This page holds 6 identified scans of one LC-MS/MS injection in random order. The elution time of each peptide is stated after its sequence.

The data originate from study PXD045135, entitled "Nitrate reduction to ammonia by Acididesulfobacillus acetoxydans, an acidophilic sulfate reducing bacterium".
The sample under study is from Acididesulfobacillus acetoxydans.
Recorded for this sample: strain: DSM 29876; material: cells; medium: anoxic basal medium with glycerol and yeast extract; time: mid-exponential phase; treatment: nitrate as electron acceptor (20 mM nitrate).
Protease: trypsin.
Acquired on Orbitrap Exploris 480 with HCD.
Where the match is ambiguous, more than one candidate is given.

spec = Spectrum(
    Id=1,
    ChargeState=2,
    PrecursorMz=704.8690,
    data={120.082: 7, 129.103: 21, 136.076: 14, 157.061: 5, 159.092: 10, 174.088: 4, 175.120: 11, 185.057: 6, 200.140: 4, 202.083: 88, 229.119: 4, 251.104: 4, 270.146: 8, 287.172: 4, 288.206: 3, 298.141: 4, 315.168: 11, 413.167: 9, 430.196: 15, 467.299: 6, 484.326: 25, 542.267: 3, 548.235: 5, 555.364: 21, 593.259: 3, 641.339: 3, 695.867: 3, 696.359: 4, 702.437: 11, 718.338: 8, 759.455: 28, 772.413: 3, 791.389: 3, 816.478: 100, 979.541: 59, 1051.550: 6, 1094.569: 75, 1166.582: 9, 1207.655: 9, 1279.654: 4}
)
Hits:
* SNIDYGGFAPVLR (prob. 99%)
Matched peaks:
immonium F 120.08
immonium Y 136.08
a2 174.09
y1 175.12
b2-NH3 185.06
b2 202.08
internal ID 229.12
a3 287.17
y2 288.21
b3-NH3 298.14
b3 315.17
b4-NH3 413.17
b4 430.20
y4-NH3 467.30
y4 484.33
y5 555.36
b5 593.26
prec-H2O++ 695.87
prec-NH3++ 696.36
y6 702.44
y7 759.46
y8 816.48
y9 979.54
y10 1094.57
y11 1207.66
RT: 29.6 min

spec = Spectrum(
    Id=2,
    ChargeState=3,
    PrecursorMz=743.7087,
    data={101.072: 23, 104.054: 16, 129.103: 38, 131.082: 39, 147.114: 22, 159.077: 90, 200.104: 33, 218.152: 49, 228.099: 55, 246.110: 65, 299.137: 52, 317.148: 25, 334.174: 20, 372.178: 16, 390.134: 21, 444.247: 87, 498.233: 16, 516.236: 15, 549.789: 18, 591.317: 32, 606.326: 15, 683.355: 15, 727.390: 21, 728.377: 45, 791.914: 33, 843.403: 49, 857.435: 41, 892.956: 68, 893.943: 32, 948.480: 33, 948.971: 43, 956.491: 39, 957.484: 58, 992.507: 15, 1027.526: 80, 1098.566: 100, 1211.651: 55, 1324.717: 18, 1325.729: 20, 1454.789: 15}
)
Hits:
* TGSAQAMEELLAALDHFPEAK (prob. 99%)
Matched peaks:
immonium Q 101.07
immonium M 104.05
y1-H2O 129.10
a2 131.08
y1 147.11
b2 159.08
internal AQ 200.10
y2 218.15
b3-H2O 228.10
b3 246.11
b4-H2O 299.14
b4 317.15
internal EEL 372.18
internal MEE 390.13
y4 444.25
b6-H2O 498.23
y10++ 549.79
y5 591.32
y11++ 606.33
y13++ 727.39
y6 728.38
y14++ 791.91
y7 843.40
y15++ 857.44
y16++ 892.96
y17-NH3++ 948.48
y8 956.49
y18++ 992.51
y9 1027.53
y10 1098.57
y11 1211.65
RT: 46.8 min

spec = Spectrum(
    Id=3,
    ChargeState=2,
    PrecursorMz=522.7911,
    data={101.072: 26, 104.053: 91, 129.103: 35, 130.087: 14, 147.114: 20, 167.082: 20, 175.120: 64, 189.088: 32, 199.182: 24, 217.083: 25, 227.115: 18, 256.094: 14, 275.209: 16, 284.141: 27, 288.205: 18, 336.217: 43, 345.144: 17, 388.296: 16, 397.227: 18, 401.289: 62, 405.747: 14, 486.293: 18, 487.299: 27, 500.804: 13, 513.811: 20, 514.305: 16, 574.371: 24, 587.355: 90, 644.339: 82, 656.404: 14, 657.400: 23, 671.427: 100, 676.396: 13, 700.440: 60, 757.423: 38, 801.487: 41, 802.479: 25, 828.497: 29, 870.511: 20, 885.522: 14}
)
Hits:
* SEQLGLELR (prob. 99%)
Matched peaks:
immonium Q 101.07
y1 175.12
a2 189.09
b2 217.08
y2 288.21
b3 345.14
y7-H2O++ 405.75
y5 587.36
y6 700.44
y7 828.50
Likely co-fragmented peptide: SRTLADLIR [z=2] - y3 401.29, b6 644.34, b7 757.42, y7 801.49, b8 870.51
RT: 22.7 min

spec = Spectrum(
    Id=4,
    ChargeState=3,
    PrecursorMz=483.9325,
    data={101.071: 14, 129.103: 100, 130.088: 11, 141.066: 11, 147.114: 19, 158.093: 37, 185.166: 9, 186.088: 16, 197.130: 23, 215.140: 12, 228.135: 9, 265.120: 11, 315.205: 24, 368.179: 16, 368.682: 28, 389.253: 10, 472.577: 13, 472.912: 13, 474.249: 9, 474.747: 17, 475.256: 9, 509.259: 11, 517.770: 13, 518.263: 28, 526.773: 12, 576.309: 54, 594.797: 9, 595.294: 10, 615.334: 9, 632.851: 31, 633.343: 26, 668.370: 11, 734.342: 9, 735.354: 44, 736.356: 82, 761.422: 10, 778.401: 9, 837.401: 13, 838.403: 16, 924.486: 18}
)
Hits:
* NALVQYKEDNKK (prob. 99%)
Matched peaks:
immonium Q 101.07
y1-H2O 129.10
y1-NH3 130.09
y1 147.11
a2 158.09
b2 186.09
y3 389.25
y8-H2O++ 517.77
y8-NH3++ 518.26
y8++ 526.77
y9++ 576.31
y10++ 632.85
y11++ 668.37
y6 761.42
y7 924.49
RT: 7.1 min

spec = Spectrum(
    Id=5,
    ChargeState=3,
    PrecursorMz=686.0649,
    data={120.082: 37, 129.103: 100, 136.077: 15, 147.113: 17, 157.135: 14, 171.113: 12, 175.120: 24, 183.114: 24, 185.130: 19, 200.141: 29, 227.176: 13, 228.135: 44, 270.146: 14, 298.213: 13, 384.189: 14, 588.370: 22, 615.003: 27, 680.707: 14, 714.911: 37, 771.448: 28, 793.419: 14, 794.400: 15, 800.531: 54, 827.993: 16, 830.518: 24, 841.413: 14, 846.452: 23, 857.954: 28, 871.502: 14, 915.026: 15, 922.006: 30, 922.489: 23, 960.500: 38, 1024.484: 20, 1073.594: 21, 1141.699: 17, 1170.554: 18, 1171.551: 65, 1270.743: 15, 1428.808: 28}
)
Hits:
* LNSSLLSAENNIIVEALKK (prob. 99%)
Matched peaks:
y1-H2O 129.10
y1 147.11
a2 200.14
b2 228.14
b4-H2O 384.19
y5 588.37
y13++ 714.91
y14++ 771.45
y7 800.53
y15++ 827.99
y16++ 871.50
y17++ 915.03
y10 1141.70
y11 1270.74
y13 1428.81
RT: 37.3 min

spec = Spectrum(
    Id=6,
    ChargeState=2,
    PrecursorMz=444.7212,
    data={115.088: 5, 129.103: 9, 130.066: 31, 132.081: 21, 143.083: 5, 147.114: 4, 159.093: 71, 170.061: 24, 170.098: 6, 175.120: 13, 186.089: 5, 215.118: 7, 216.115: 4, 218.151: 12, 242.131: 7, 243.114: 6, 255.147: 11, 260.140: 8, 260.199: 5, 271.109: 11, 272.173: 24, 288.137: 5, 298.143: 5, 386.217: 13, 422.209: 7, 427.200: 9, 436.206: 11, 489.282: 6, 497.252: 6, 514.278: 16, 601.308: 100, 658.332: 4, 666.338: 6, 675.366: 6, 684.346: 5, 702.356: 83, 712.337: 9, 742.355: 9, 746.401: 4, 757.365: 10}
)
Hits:
* WTSQNPR (prob. 99%)
Matched peaks:
immonium W 159.09
y1 175.12
y2-NH3 255.15
a2 260.14
y2 272.17
b2 288.14
y3 386.22
prec-NH3++ 436.21
y4-NH3 497.25
y4 514.28
y5 601.31
y6-H2O 684.35
y6 702.36
RT: 6.6 min